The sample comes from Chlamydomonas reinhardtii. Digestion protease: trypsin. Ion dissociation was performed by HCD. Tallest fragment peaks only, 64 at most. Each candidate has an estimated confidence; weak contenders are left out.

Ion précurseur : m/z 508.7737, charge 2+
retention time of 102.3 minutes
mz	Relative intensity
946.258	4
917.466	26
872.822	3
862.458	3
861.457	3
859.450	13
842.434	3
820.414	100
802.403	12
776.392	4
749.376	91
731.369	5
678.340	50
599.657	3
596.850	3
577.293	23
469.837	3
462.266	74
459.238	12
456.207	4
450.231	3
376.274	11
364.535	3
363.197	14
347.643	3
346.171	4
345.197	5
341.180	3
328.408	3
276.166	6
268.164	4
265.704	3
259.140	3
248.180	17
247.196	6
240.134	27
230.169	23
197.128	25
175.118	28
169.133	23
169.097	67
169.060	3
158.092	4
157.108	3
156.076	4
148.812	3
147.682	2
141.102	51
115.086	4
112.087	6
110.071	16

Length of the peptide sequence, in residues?
The peptide has 10 residues.

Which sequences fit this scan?
VPAATDVSTR
Probability correct: 99%

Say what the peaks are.
175.118 -> y_1 +R; 276.166 -> y_2 +T; 363.197 -> y_3 +S; 462.266 -> y_4 +V; 577.293 -> y_5 +D; 678.340 -> y_6 +T; 749.376 -> y_7 +A; 820.414 -> y_8 +A; 917.466 -> y_9 +P; 459.238 -> y_9 2+; 197.128 -> b_2 +VP; 268.164 -> b_3 +A; 157.108 -> y_1-H2O; 158.092 -> y_1-NH3; 259.140 -> y_2-NH3; 346.171 -> y_3-NH3; 731.369 -> y_7-H2O; 802.403 -> y_8-H2O; 450.231 -> y_9-H2O 2+; 169.133 -> a_2; 141.102 -> int. PA-CO; 169.097 -> int. PA; 240.134 -> int. PAA; 341.180 -> int. PAAT; 456.207 -> int. PAATD; 112.087 -> imm R-NH3

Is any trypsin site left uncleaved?
There are none.

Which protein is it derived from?
Uncharacterized protein (CHLRE_03g161550v5, A8IFZ1), residues 991 to 1000.